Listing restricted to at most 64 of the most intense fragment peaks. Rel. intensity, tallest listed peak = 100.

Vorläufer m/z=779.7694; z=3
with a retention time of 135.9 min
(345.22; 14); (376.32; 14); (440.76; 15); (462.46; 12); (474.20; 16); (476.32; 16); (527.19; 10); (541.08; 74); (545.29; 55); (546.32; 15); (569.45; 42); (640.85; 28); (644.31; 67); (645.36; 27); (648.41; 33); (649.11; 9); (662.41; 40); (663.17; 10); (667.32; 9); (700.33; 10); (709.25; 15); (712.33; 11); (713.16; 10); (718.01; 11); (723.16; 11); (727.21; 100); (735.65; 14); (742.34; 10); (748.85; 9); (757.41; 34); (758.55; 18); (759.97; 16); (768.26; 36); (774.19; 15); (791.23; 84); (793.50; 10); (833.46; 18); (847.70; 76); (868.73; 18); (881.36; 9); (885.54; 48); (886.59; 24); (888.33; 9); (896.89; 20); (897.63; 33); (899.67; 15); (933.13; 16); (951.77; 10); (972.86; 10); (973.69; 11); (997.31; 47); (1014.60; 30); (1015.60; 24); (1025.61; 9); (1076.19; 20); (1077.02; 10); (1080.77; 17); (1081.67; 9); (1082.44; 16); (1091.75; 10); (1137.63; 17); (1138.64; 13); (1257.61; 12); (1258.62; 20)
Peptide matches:
1. [TMT6plex]-RPLAGVGAEGWEQLVAEVAR	99%
Molecular formula: C101[13C]4H170N29[15N]O30; Calculated monoisotopic mass: 2336.2804 Da; Precursor mass error: +2.6 ppm; Intensity explained: 63%; From protein: Uncharacterized protein (PAPYR_8600, A0ABQ8UAA4); Precursor neutral mass: 2336.286 Da; Order not shown by the fragments: R1-G7, V18-R20
Labelled peaks: y3 345.22, b7(2+) 440.76, y4 474.20, b8(2+) 476.32, b9(2+) 541.08, y5 545.29, y5+i 546.32, b10(2+) 569.45, y6 644.31, y6+i 645.36, b11(2+) 662.41, b12-H2O(2+) 718.01, b12(2+) 727.21, y7 757.41, y7+i 758.55, b13(2+) 791.23, b14(2+) 847.70, y8 885.54, y8+i 886.59, b17(2+) 997.31, y9 1014.60, y9+i 1015.60, b9 1080.77, b9+i 1081.67, b10 1137.63, b10+i 1138.64, y11 1257.61

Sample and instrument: Sampled organism(s): Paratrimastix pyriformis. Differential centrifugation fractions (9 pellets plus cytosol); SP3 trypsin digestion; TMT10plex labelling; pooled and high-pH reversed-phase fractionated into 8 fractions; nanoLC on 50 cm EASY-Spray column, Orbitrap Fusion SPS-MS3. Protease used: trypsin. Spectra were acquired by CID fragmentation; the instrument was Orbitrap Fusion. Fragment masses are of low resolution, good to about 0.5 m/z.